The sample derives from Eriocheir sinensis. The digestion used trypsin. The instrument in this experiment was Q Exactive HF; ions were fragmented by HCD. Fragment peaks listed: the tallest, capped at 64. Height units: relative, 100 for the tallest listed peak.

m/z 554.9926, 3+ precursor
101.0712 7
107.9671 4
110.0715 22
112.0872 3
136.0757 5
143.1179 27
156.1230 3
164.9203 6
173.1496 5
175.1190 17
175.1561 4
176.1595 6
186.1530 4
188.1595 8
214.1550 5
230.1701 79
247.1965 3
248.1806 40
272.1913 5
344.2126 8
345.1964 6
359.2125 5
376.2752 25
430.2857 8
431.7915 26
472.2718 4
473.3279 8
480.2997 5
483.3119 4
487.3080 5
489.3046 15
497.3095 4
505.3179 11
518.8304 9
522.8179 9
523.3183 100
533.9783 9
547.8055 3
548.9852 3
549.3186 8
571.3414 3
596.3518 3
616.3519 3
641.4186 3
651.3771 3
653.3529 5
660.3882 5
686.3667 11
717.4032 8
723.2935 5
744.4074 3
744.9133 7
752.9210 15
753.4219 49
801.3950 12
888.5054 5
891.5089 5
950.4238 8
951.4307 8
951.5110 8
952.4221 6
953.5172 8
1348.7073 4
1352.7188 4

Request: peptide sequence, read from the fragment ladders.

A precursor at m/z 554.9926 with charge 3+ means a neutral mass of 1661.956 Da.

Start at 1.007 (a proton) and follow the b series from the N-terminus:
b1 344.2126: +343.2053 = N with the terminal +229.16
b2 472.2718: +128.0592 = Q
b3 571.3414: +99.0696 = V
b4 686.3667: +115.0253 = a gap consistent with D
b5 801.3950: +115.0283 = D
Whole peptide (MH+, less water) minus the last b ion: 843.56 = an open gap

What the steps support is (tmt)-NQV<115.0253>D<843.56>; they leave the rest open.

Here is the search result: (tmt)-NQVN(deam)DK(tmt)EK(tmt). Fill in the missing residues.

115.0253 Da is N(deam), whose residues add up to 115.027.
843.56 Da is K(tmt)EK(tmt), whose residues add up to 843.558.
Total: 1661.956 Da calculated, 1661.956 Da from the precursor.

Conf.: 0.99
Fragment annotation: 376.28 y(1), 505.32 y(2), 431.79 y(3)(2+), 489.30 y(4)(2+), 596.35 y(6)(2+), 660.39 y(7)(2+), 344.21 b(1), 472.27 b(2), 571.34 b(3), 686.37 b(4), 801.40 b(5), 487.31 y(2)-18, 480.30 y(4)-18(2+), 651.38 y(7)-18(2+), 548.99 prec-18(3+), 549.32 prec-17(3+), 101.07 Imm-Q, 230.17 cleaved tag